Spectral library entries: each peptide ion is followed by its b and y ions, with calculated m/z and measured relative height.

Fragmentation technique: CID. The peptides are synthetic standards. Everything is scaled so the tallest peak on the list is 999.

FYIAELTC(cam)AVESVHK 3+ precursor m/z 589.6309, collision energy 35
<peaks>
728.877  999 "y13++"
672.335  389 "y12++"
311.139  193 "b2"
572.295  136 "y10++"
636.816  91 "y11++"
810.409  75 "y14++"
810.890  75 "b14++"
424.223  50 "b3"
284.172  47 "y2"
495.260  27 "b4"
515.753  23 "y9++"
769.420  18 "y7"
470.272  15 "y4"
737.387  11 "b6"
599.315  11 "y5"
465.229  9 "y8++"
1030.499  9 "y9"
698.383  9 "y6"
624.303  6 "b5"
929.451  6 "y8"
838.435  5 "b7"
349.695  5 "y6++"
383.240  4 "y3"
385.214  4 "y7++"
235.640  4 "y4++"
300.161  3 "y5++"
1069.502  2 "b9"
1272.625  1 "y11"
998.465  1 "b8"
1143.583  1 "y10"
1297.613  1 "b11"
</peaks>

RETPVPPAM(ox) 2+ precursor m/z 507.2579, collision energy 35
<peaks>
431.196  999 "y4"
583.320  953 "b5"
848.462  42 "b8"
387.199  23 "b3"
334.143  22 "y3"
166.053  21 "y1"
680.373  20 "b6"
627.317  19 "y6"
424.735  17 "b8++"
389.216  8 "b7++"
340.690  7 "b6++"
484.251  5 "b4"
286.151  4 "b2"
728.365  4 "y7"
237.090  2 "y2"
530.264  2 "y5"
777.425  1 "b7"
857.407  1 "y8"
292.164  1 "b5++"
</peaks>

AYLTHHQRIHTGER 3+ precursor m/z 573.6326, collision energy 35
<peaks>
742.895  999 "y12++"
686.353  946 "y11++"
567.300  656 "y9++"
635.829  618 "y10++"
498.770  248 "y8++"
235.108  158 "b2"
434.741  140 "y7++"
504.262  137 "b8++"
599.290  130 "y5"
560.804  126 "b9++"
462.231  119 "y4"
723.357  105 "b6"
712.374  85 "y6"
348.192  84 "b3"
449.239  65 "b4"
175.119  63 "y1"
586.298  61 "b5"
629.334  47 "b10++"
851.416  32 "b7"
824.427  31 "y13++"
679.857  26 "b11++"
361.183  23 "y3"
708.368  14 "b12++"
426.212  14 "b7++"
362.182  11 "b6++"
304.162  10 "y2"
300.148  7 "y5++"
868.475  6 "y7"
1120.601  5 "b9"
356.690  5 "y6++"
293.653  3 "b5++"
996.533  2 "y8"
1007.517  1 "b8"
</peaks>

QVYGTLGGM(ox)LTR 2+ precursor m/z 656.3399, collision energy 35
<peaks>
650.329  999 "y6"
542.776  967 "y10++"
1084.546  961 "y10"
763.413  749 "y7"
593.308  500 "y5"
921.482  484 "y9"
864.461  205 "y8"
228.134  186 "b2"
389.251  175 "y3"
276.167  151 "y2"
391.198  149 "b3"
536.286  102 "y4"
1137.561  94 "b11"
549.267  90 "b5"
461.245  73 "y9++"
662.351  58 "b6"
719.372  57 "b7"
1036.513  46 "b10"
448.219  45 "b4"
592.311  44 "y11++"
382.210  43 "y7++"
432.734  43 "y8++"
923.429  36 "b9"
776.394  22 "b8"
1183.614  10 "y11"
</peaks>

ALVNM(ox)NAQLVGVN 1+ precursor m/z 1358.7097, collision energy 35
<peaks>
1226.656  999 "b12"
1070.566  950 "b10"
971.498  321 "b9"
1127.588  215 "b11"
858.414  117 "b8"
1075.520  54 "y10"
730.355  44 "b7"
659.318  26 "b6"
629.362  24 "y6"
1174.589  22 "y11"
961.477  18 "y9"
814.442  10 "y8"
545.275  9 "b5"
700.399  5 "y7"
501.303  3 "y5"
1287.673  1 "y12"
398.240  1 "b4"
</peaks>

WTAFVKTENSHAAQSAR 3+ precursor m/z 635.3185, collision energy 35
<peaks>
808.911  999 "y15++"
603.321  562 "y6"
773.392  395 "y14++"
859.434  352 "y16++"
699.858  309 "y13++"
532.284  276 "y5"
586.276  254 "y11++"
650.324  242 "y12++"
605.308  158 "b5"
471.231  147 "y9++"
651.317  139 "b11++"
686.836  128 "b12++"
740.380  124 "y7"
865.418  121 "b16++"
370.694  105 "y7++"
461.247  100 "y4"
786.384  89 "b14++"
506.240  86 "b4"
535.752  75 "y10++"
288.134  54 "b2"
414.210  51 "y8++"
829.900  51 "b15++"
733.403  50 "b6"
359.171  44 "b3"
1171.545  42 "y11"
582.788  38 "b10++"
333.188  37 "y3"
963.493  30 "b8"
941.455  29 "y9"
827.412  29 "y8"
722.354  28 "b13++"
834.451  22 "b7"
482.250  22 "b8++"
302.164  19 "y6++"
1077.536  16 "b9"
1164.568  15 "b10"
246.156  14 "y2"
1070.497  13 "y10"
367.205  9 "b6++"
231.127  9 "y4++"
539.272  8 "b9++"
1299.640  3 "y12"
1545.777  2 "y14"
1372.664  2 "b12"
1398.708  1 "y13"
1301.627  1 "b11"
</peaks>

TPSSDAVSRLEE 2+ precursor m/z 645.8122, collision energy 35
<peaks>
572.286  999 "b11++"
633.320  553 "y5"
595.288  479 "y11++"
732.389  303 "y6"
803.426  281 "y7"
1092.517  227 "y10"
1014.521  179 "b10"
918.453  176 "y8"
1005.485  158 "y9"
488.199  157 "b5"
546.288  136 "y4"
901.437  131 "b9"
507.764  116 "b10++"
559.236  83 "b6"
451.222  83 "b9++"
1143.564  60 "b11"
199.108  59 "b2"
658.304  53 "b7"
390.187  43 "y3"
286.140  35 "b3"
277.103  31 "y2"
373.172  26 "b4"
745.336  24 "b8"
1189.570  11 "y11"
503.246  10 "y9++"
366.698  8 "y6++"
402.217  2 "y7++"
</peaks>

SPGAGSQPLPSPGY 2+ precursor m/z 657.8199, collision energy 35
<peaks>
520.240  999 "y5"
336.155  784 "y3"
979.484  395 "b11"
795.400  307 "b9"
730.377  288 "y7"
585.263  67 "b7"
423.187  50 "y4"
633.324  30 "y6"
313.151  28 "b4"
892.452  21 "b10"
457.204  11 "b6"
239.103  11 "y2"
1002.489  8 "y10"
945.468  8 "y9"
1133.559  7 "b13"
242.114  6 "b3"
370.172  5 "b5"
1130.548  4 "y12"
682.315  3 "b8"
858.436  3 "y8"
1073.526  3 "y11"
</peaks>

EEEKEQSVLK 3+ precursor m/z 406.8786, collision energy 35
<peaks>
416.250  999 "y7++"
446.297  725 "y4"
480.772  484 "y8++"
352.203  375 "y6++"
359.265  194 "y3"
260.197  177 "y2"
147.113  129 "y1"
287.682  79 "y5++"
574.356  76 "y5"
223.652  47 "y4++"
387.169  29 "b6++"
645.273  26 "b5"
703.398  21 "y6"
259.092  17 "b2"
545.293  9 "y9++"
536.761  9 "b9++"
180.136  9 "y3++"
516.230  8 "b4"
388.135  6 "b3"
323.140  4 "b5++"
959.432  1 "b8"
</peaks>

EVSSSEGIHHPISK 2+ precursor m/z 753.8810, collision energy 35
<peaks>
1063.480  999 "b10"
444.282  999 "y4"
639.826  835 "y12++"
718.399  601 "y6"
888.505  503 "y8"
926.421  472 "b9"
581.341  440 "y5"
680.828  349 "b13++"
1273.617  233 "b12"
1017.548  203 "y9"
596.309  193 "y11++"
637.312  153 "b12++"
1278.644  147 "y12"
1104.580  144 "y10"
234.145  130 "y2"
552.793  82 "y10++"
831.484  79 "y7"
1191.612  79 "y11"
789.362  72 "b8"
347.229  61 "y3"
619.257  43 "b6"
509.277  37 "y9++"
676.278  36 "b7"
1360.649  32 "b13"
316.150  25 "b3"
1160.533  25 "b11"
532.244  13 "b10++"
490.214  12 "b5"
229.118  8 "b2"
403.182  6 "b4"
1377.712  2 "y13"
416.245  1 "y7++"
</peaks>

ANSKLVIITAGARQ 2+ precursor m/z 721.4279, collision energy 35
<peaks>
648.393  999 "b13++"
928.557  544 "y9"
829.489  542 "y8"
1041.641  364 "y10"
603.321  308 "y6"
613.367  274 "b6"
502.273  171 "y5"
514.298  170 "b5"
431.236  154 "y4"
839.535  147 "b8"
585.372  146 "y11++"
716.405  134 "y7"
1011.620  125 "b10"
628.888  123 "y12++"
940.583  85 "b9"
1295.779  74 "b13"
685.909  69 "y13++"
570.343  67 "b12++"
1068.641  44 "b11"
726.451  41 "b7"
401.214  35 "b4"
1139.678  31 "b12"
374.215  30 "y3"
303.178  25 "y2"
1169.736  19 "y11"
506.314  12 "b10++"
1256.769  10 "y12"
273.119  6 "b3"
415.248  2 "y8++"
420.271  2 "b8++"
</peaks>

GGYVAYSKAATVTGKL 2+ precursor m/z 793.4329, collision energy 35
<peaks>
975.583  999 "y10"
1138.647  879 "y11"
1209.684  718 "y12"
760.456  580 "y8"
1168.600  564 "b12"
968.484  522 "b10"
888.551  412 "y9"
418.266  386 "y4"
1269.647  348 "b13"
618.382  322 "y6"
654.880  307 "y13++"
897.446  304 "b9"
689.419  276 "y7"
448.219  262 "b5"
1069.531  251 "b11"
611.282  246 "b6"
605.346  242 "y12++"
1326.669  231 "b14"
517.334  222 "y5"
278.114  196 "b3"
698.314  161 "b7"
1308.752  155 "y13"
317.218  141 "y3"
377.182  130 "b4"
826.409  113 "b8"
727.886  101 "b15++"
569.827  80 "y11++"
260.197  74 "y2"
635.327  43 "b13++"
535.269  38 "b11++"
449.227  37 "b9++"
764.922  31 "y15++"
488.295  29 "y10++"
663.838  13 "b14++"
1454.764  9 "b15"
444.779  5 "y9++"
1471.816  1 "y14"
</peaks>

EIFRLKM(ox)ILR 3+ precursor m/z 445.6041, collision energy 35
<peaks>
546.839  999 "y8++"
548.323  451 "y4"
175.119  281 "y1"
401.287  245 "y3"
274.665  145 "y4++"
288.203  113 "y2"
473.305  106 "y7++"
243.134  86 "b2"
338.712  77 "y5++"
395.254  64 "y6++"
603.381  59 "y9++"
787.482  46 "b6"
390.202  38 "b3"
659.388  38 "b5"
201.147  27 "y3++"
394.245  26 "b6++"
676.417  23 "y5"
467.763  14 "b7++"
330.197  14 "b5++"
789.502  11 "y6"
934.518  2 "b7"
</peaks>